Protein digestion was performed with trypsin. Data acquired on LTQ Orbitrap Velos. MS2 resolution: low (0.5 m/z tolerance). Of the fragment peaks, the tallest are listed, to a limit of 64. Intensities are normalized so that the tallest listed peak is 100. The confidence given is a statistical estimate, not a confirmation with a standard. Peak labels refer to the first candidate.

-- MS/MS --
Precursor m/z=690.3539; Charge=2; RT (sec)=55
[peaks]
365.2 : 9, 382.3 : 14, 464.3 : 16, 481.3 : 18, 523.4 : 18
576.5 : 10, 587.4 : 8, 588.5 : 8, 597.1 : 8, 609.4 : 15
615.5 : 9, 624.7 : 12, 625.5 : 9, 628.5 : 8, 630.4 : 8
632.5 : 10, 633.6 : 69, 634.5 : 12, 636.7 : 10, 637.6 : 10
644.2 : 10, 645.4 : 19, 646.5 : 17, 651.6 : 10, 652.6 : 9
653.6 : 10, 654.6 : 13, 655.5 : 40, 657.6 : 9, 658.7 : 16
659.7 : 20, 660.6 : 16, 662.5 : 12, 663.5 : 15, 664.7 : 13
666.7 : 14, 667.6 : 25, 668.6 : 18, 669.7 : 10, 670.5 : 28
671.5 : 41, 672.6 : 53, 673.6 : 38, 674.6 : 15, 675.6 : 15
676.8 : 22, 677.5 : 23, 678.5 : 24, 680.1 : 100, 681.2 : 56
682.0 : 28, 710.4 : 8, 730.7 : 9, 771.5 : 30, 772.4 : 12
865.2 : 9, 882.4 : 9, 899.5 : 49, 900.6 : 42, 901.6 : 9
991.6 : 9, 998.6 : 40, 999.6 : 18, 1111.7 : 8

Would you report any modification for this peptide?
No, there is none to report.

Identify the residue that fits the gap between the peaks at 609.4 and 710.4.
The peaks are 101.0 apart, matching threonine (T) with residue mass 101.0.

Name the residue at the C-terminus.
Arginine (R).

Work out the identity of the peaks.
y(11) 2+ = 633.6 | y(7) = 899.5 | y(8) = 998.6 | y(6) = 771.5 | y(5) = 670.5 | y(8) iso1 = 999.6 | y(4) = 523.4 | b(5) = 481.3 | b(5)-NH3 = 464.3 | b(6) = 609.4 | b(4) = 382.3 | y(6) iso1 = 772.4 | b(4)-NH3 = 365.2 | y(7)-NH3 = 882.4 | b(7) = 710.4 | y(9) = 1111.7

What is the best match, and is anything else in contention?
{"NPGLVQTFYNAR": "99%"}

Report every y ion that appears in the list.
y4, y5, y6, y7, y8, y9 and y11.

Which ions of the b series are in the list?
b4, b5, b6 and b7.